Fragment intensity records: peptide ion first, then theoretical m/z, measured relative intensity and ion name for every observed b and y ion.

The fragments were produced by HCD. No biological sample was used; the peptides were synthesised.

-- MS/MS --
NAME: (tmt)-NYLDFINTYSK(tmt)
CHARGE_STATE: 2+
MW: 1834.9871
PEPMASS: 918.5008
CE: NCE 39
|m/z|INTENSITY|assignment|
|:-:|:-:|:-:|
|344.21|929|b(1)|
|376.28|450|y(1)|
|463.31|509|y(2)|
|507.28|619|b(2)|
|620.36|240|b(3)|
|626.37|250|y(3)|
|727.42|200|y(4)|
|735.39|999|b(4)|
|841.46|290|y(5)|
|882.46|330|b(5)|
|954.55|100|y(6)|
|995.54|150|b(6)|
|1101.61|170|y(7)|
|1109.58|90|b(7)|
|1210.63|40|b(8)|
|1216.64|80|y(8)|
|1329.73|40|y(9)|
|1373.69|10|b(9)|

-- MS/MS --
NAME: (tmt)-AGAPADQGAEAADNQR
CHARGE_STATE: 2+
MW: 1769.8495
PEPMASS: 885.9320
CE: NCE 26
|m/z|INTENSITY|assignment|
|:-:|:-:|:-:|
|175.12|50|y(1)|
|301.21|90|b(1)|
|358.23|50|b(2)|
|417.22|559|y(3)|
|429.27|509|b(3)|
|532.25|40|y(4)|
|597.36|90|b(5)|
|671.80|100|y(13)++|
|674.32|90|y(6)|
|712.38|999|b(6)|
|840.44|100|b(7)|
|931.42|50|y(9)|
|1059.48|709|y(10)|
|1097.54|80|b(10)|
|1174.51|120|y(11)|
|1342.60|340|y(13)|
|1354.64|440|b(13)|
|1470.66|100|y(15)|

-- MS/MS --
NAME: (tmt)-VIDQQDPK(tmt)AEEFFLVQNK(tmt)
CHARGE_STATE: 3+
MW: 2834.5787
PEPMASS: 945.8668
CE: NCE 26
|m/z|INTENSITY|assignment|
|:-:|:-:|:-:|
|329.24|62|b(1)|
|376.28|37|y(1)|
|442.32|37|b(2)|
|490.32|49|y(2)|
|557.35|148|b(3)|
|618.38|86|y(3)|
|685.41|12|b(4)|
|691.91|37|b(8)++|
|717.45|62|y(4)|
|727.42|37|b(9)++|
|791.95|49|b(10)++|
|813.47|12|b(5)|
|830.53|37|y(5)|
|856.47|74|b(11)++|
|928.49|506|b(6)|
|930.00|62|b(12)++|
|954.55|999|y(12)++|
|977.60|25|y(6)|
|1003.54|86|b(13)++|
|1012.07|25|y(13)++|
|1060.08|74|b(14)++|
|1109.61|74|b(15)++|
|1124.67|25|y(7)|
|1140.13|99|y(15)++|
|1173.64|25|b(16)++|
|1197.64|25|y(16)++|
|1230.66|12|b(17)++|
|1253.71|12|y(8)|
|1254.18|49|y(17)++|

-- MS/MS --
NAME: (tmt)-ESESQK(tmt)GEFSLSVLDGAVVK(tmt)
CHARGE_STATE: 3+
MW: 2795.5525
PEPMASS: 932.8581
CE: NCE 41
|m/z|INTENSITY|assignment|
|:-:|:-:|:-:|
|359.21|290|b(1)|
|376.28|999|y(1)|
|446.24|120|b(2)|
|475.34|599|y(2)|
|574.32|130|b(6)++|
|574.41|250|y(3)|
|575.29|240|b(3)|
|602.83|100|b(7)++|
|645.45|80|y(4)|
|662.32|120|b(4)|
|667.35|430|b(8)++|
|702.47|509|y(5)|
|740.89|240|b(9)++|
|784.40|390|b(10)++|
|790.38|150|b(5)|
|817.50|200|y(6)|
|840.95|170|b(11)++|
|884.46|280|b(12)++|
|930.58|160|y(7)|
|934.00|50|b(13)++|
|1029.65|40|y(8)|
|1048.05|50|b(15)++|
|1076.56|50|b(16)++|
|1116.68|50|y(9)|
|1147.64|30|b(6)|
|1333.70|30|b(8)|

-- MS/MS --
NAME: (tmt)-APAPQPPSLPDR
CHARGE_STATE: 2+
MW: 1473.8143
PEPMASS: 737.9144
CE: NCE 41
|m/z|INTENSITY|assignment|
|:-:|:-:|:-:|
|175.12|719|y(1)|
|290.15|20|y(2)|
|301.21|999|b(1)|
|342.69|60|y(6)++|
|387.20|260|y(3)|
|391.21|130|y(7)++|
|398.26|200|b(2)|
|469.30|529|b(3)|
|500.28|80|y(4)|
|539.29|10|y(10)++|
|566.35|30|b(4)|
|587.31|60|y(5)|
|684.37|180|y(6)|
|694.41|370|b(5)|
|781.42|549|y(7)|
|909.48|30|y(8)|
|975.55|20|b(8)|
|1006.53|220|y(9)|
|1077.57|70|y(10)|
|1174.62|430|y(11)|

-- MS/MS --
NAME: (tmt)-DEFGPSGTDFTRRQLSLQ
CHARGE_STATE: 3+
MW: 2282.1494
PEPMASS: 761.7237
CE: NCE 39
|m/z|INTENSITY|assignment|
|:-:|:-:|:-:|
|147.08|999|y(1)|
|260.16|250|y(2)|
|345.20|839|b(1)|
|347.19|30|y(3)|
|450.77|30|y(7)++|
|474.24|789|b(2)|
|574.83|480|y(9)++|
|621.31|330|b(3)|
|632.34|30|y(10)++|
|678.33|699|b(4)|
|682.87|10|y(11)++|
|711.38|30|y(12)++|
|744.44|70|y(6)|
|770.37|30|b(12)++|
|775.38|20|b(5)|
|803.42|40|y(14)++|
|831.93|50|y(15)++|
|848.42|30|b(13)++|
|862.41|80|b(6)|
|905.47|70|y(16)++|
|919.44|50|b(7)|
|968.99|10|b(15)++|
|969.99|100|y(17)++|
|1020.48|20|b(8)|
|1135.51|120|b(9)|
|1148.65|20|y(9)|

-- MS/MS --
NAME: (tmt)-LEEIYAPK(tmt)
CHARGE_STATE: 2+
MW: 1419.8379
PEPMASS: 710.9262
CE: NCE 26
|m/z|INTENSITY|assignment|
|:-:|:-:|:-:|
|343.25|300|b(1)|
|376.28|70|y(1)|
|472.30|320|b(2)|
|473.33|999|y(2)|
|544.37|370|y(3)|
|601.34|440|b(3)|
|707.43|440|y(4)|
|714.42|460|b(4)|
|820.51|240|y(5)|
|877.49|340|b(5)|
|948.52|679|b(6)|
|1078.60|250|y(7)|

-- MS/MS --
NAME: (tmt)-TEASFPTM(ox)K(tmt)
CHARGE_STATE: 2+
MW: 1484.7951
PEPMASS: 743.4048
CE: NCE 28
|m/z|INTENSITY|assignment|
|:-:|:-:|:-:|
|331.22|450|b(1)|
|361.21|50|y(4)++|
|376.28|420|y(1)|
|434.74|20|y(5)++|
|460.26|739|b(2)|
|523.31|60|y(2)|
|531.30|490|b(3)|
|578.30|10|y(8)++|
|618.33|609|b(4)|
|624.36|40|y(3)|
|721.41|999|y(4)|
|765.40|859|b(5)|
|862.45|20|b(6)|
|868.48|110|y(5)|
|955.51|120|y(6)|
|1026.55|120|y(7)|
|1110.53|30|b(8)|
|1155.59|70|y(8)|

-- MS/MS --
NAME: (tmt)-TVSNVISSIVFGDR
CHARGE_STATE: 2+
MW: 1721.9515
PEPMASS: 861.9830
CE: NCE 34
|m/z|INTENSITY|assignment|
|:-:|:-:|:-:|
|175.12|999|y(1)|
|331.22|729|b(1)|
|347.17|170|y(3)|
|430.29|420|b(2)|
|494.24|240|y(4)|
|517.32|260|b(3)|
|593.30|140|y(5)|
|631.36|370|b(4)|
|730.43|589|b(5)|
|793.42|180|y(7)|
|843.51|400|b(6)|
|880.45|310|y(8)|
|993.54|360|y(9)|
|1130.66|400|b(9)|
|1206.65|230|y(11)|
|1229.73|240|b(10)|
|1293.68|659|y(12)|
|1392.75|340|y(13)|
|1548.85|240|b(13)|

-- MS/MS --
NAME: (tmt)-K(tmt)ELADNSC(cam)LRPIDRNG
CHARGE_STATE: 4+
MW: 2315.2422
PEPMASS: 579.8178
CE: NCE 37
|m/z|INTENSITY|assignment|
|:-:|:-:|:-:|
|294.22|130|b(1)++|
|336.18|70|y(6)++|
|346.18|819|y(3)|
|358.74|739|b(2)++|
|415.28|360|b(3)++|
|450.80|200|b(4)++|
|461.21|110|y(4)|
|508.31|939|b(5)++|
|549.31|210|b(10)+++|
|565.33|599|b(6)++|
|574.29|160|y(5)|
|594.30|210|y(10)++|
|608.85|270|b(7)++|
|619.35|100|b(12)+++|
|651.32|480|y(11)++|
|657.70|430|b(13)+++|
|671.35|999|y(6)|
|688.87|180|b(8)++|
|744.35|160|y(13)++|
|745.41|120|b(9)++|
|800.90|70|y(14)++|
|865.42|100|y(15)++|

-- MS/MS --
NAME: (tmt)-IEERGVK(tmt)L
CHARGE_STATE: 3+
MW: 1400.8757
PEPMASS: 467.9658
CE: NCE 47
|m/z|INTENSITY|assignment|
|:-:|:-:|:-:|
|132.10|150|y(1)|
|343.25|979|b(1)|
|379.22|210|b(4)++|
|401.28|140|y(5)++|
|407.73|80|b(5)++|
|465.80|210|y(6)++|
|472.30|999|b(2)|
|489.36|779|y(2)|
|530.32|200|y(7)++|
|588.43|120|y(3)|
|601.34|450|b(3)|
|645.45|420|y(4)|
|913.53|110|b(6)|